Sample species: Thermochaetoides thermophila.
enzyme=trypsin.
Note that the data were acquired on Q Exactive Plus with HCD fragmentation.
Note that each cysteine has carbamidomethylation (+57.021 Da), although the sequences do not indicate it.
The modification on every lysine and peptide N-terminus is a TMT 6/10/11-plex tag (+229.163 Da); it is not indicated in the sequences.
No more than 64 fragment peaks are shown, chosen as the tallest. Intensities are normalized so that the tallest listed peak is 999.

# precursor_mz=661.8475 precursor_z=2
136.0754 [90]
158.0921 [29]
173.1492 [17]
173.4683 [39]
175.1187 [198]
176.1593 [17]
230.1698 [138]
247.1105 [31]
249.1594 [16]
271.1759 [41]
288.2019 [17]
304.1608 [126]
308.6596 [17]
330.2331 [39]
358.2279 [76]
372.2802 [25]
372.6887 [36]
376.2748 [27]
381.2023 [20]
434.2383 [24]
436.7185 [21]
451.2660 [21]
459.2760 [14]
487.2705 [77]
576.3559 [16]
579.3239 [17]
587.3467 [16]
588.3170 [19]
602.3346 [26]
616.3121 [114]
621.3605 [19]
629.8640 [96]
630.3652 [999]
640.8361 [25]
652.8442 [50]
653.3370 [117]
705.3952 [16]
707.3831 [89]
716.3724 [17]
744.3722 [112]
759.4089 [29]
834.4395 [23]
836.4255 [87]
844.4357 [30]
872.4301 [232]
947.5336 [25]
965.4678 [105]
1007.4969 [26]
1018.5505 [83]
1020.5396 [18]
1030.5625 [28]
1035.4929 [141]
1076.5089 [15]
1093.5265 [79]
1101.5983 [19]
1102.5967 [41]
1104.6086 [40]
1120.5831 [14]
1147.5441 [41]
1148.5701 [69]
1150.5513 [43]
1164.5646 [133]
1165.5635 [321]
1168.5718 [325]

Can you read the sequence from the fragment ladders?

The precursor sits at m/z 661.8475 with charge 2+, so the neutral mass is 1321.680 Da.

The y series is read from the C-terminus and starts from water plus a proton (19.018):
y1 175.1187: +156.1009 = R
y2 288.2019: +113.0832 = L/I
y3 451.2660: +163.0641 = Y
y4 579.3239: +128.0579 = Q
y5 707.3831: +128.0592 = Q
y6 836.4255: +129.0424 = E
y7 965.4678: +129.0423 = E
From the final y ion to the full peptide (MH+): 357.22 = Q with the terminal +229.16

With a proton (1.007) as the starting point, the b ladder from the N-terminus reads:
b1 358.2279: +357.2206 = Q with the terminal +229.16
b2 487.2705: +129.0426 = E
b3 616.3121: +129.0416 = E
b4 744.3722: +128.0601 = Q
b5 872.4301: +128.0579 = Q
b6 1035.4929: +163.0628 = Y
b7 1148.5701: +113.0772 = L/I
From the end of the b ladder to the whole peptide (MH+, less water): 156.11 = R

QEEQQYLR is the matched peptide, and its calculated mass is 1321.683 Da. Caveat: nothing in these steps tells L from I.

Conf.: 0.99
Fragment assignments: [(136.0754, "imm(Y)"), (158.0921, "y1-NH3"), (175.1187, "y1"), (230.1698, "whole tag"), (271.1759, "y2-NH3"), (288.2019, "y2"), (330.2331, "a1"), (358.2279, "b1"), (434.2383, "y3-NH3"), (451.2660, "y3"), (459.2760, "a2"), (487.2705, "b2"), (579.3239, "y4"), (588.3170, "a3"), (616.3121, "b3"), (652.8442, "prec-H2O++"), (653.3370, "prec-NH3++"), (707.3831, "y5"), (716.3724, "a4"), (744.3722, "b4"), (836.4255, "y6"), (844.4357, "a5"), (872.4301, "b5"), (965.4678, "y7"), (1007.4969, "a6"), (1035.4929, "b6"), (1120.5831, "a7"), (1148.5701, "b7")]